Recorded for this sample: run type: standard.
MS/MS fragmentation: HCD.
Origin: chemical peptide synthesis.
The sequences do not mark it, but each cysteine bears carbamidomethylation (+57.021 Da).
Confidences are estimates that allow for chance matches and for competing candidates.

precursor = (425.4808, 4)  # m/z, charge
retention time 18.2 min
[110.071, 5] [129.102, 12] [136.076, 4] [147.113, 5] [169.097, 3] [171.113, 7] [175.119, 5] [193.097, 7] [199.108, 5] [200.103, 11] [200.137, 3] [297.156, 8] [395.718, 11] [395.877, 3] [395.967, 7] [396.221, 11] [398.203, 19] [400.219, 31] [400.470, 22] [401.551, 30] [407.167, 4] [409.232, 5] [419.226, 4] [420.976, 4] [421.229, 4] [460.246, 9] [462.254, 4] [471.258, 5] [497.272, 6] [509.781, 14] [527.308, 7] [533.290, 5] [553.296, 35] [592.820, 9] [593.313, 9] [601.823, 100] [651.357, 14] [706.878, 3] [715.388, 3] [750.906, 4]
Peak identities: 175.12 [y1], 409.23 [y3], 460.25 [y7++], 509.78 [y8++], 553.30 [y9++], 601.82 [y10++], 401.55 [y10+++], 651.36 [y11++], 715.39 [y12++], 750.91 [y13++], 400.22 [y14++++], 199.11 [b2], 398.20 [b4], 497.27 [b5], 533.29 [b10++], 592.82 [y10-H2O++], 593.31 [y10-NH3++], 706.88 [y12-NH3++], 171.11 [a2], 420.98 [parent-H2O++++], 421.23 [parent-NH3++++], 169.10 [internal PA], 200.10 [internal AQ], 297.16 [internal PAQ], 396.22 [internal PAQV], 110.07 [imm. H], 400.47 [y14++++ isotope]
Matches:
1. TPAQVPSVERQPPHR (confidence 0.99)
Modifications: none
Calculated monoisotopic mass: 1697.8962 Da
Error: -1.2 ppm
Intensity explained: 84%
Cleavages seen: 11 of 14
Observed mass: 1697.894 Da